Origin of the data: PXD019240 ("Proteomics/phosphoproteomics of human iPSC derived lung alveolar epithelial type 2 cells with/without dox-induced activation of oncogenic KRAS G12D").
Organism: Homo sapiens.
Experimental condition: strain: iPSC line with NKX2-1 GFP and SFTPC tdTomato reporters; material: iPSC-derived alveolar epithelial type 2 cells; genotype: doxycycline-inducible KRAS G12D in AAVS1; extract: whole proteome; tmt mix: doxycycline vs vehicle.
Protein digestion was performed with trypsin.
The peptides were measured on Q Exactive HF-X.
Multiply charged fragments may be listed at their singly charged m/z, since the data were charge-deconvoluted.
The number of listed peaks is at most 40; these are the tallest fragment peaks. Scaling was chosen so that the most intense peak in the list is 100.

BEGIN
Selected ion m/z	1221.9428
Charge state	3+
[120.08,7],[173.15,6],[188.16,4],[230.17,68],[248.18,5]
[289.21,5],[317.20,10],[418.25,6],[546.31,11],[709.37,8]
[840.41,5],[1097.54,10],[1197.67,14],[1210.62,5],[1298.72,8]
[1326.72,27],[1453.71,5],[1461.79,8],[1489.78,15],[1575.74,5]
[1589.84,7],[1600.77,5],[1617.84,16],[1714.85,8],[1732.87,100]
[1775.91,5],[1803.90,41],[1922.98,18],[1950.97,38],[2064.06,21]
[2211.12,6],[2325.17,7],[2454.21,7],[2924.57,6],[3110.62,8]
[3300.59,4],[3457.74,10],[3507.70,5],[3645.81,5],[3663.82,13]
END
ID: (+229.16)-STQYMK(+229.16)EYQDAFLFNELK(+229.16)GETMDTS - 99%
PTMs: a TMT 6/10/11-plex tag on the N-terminus, a TMT 6/10/11-plex tag on K6 and a TMT 6/10/11-plex tag on K18 | Molecular formula: C154[13C]12H254N33[15N]3O52S2 | Precursor error: -0.7 ppm | Backbone bonds with an ion: 20 of 24 | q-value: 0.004 | Protein match: RuvB-like 2 (RUVBL2, Q9Y230) | Residues: 439-463 | Species: Homo sapiens
Peak identities: [(120.08, "imm F"), (230.17, "tag ion"), (289.21, "a1"), (317.20, "b1"), (418.25, "b2"), (546.31, "b3"), (709.37, "b4"), (840.41, "b5"), (1097.54, "y8"), (1197.67, "b6"), (1210.62, "y9"), (1298.72, "a7"), (1326.72, "b7"), (1453.71, "y11"), (1461.79, "a8"), (1489.78, "b8"), (1589.84, "a9"), (1600.77, "y12"), (1617.84, "b9"), (1714.85, "b10-H2O"), (1732.87, "b10"), (1775.91, "a11"), (1803.90, "b11"), (1922.98, "a12"), (1950.97, "b12"), (2064.06, "b13"), (2211.12, "b14"), (2325.17, "b15"), (2454.21, "b16"), (2924.57, "b18"), (3110.62, "b20"), (3457.74, "b23"), (3663.82, "precursor")]